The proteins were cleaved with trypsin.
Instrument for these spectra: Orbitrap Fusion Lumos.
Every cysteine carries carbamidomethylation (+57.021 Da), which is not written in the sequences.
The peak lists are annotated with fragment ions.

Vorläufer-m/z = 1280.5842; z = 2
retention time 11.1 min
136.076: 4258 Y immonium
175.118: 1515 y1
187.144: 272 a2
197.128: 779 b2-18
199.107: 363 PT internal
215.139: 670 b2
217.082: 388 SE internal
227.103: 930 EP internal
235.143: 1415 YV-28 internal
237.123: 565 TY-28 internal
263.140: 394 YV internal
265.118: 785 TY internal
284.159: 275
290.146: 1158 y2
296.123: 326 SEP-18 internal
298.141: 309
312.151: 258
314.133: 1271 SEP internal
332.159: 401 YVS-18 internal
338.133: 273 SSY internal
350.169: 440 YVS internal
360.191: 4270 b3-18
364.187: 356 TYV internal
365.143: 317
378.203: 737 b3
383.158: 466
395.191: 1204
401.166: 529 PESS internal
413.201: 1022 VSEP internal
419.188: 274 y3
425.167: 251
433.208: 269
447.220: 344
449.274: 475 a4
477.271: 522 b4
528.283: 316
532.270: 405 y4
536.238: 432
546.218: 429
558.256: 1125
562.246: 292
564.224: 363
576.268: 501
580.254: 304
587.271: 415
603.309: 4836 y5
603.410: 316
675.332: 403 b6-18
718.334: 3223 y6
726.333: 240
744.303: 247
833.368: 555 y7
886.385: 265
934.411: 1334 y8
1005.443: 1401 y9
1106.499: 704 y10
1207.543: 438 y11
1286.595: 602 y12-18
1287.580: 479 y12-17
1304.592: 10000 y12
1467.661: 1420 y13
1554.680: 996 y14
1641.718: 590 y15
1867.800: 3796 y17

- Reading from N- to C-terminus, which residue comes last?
  R, arginine.

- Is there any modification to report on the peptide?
  Negative.

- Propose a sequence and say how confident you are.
  1. LTYVSEPESSYPTTATDDALEDR [confident]

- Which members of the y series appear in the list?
  y1, y2, y3, y4, y5, y6, y7, y8, y9, y10, y11, y12, y13, y14, y15 and y17.

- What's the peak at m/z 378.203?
  Identity of m/z 378.203: b3 - the first 3 residues (LTY), charge 1+.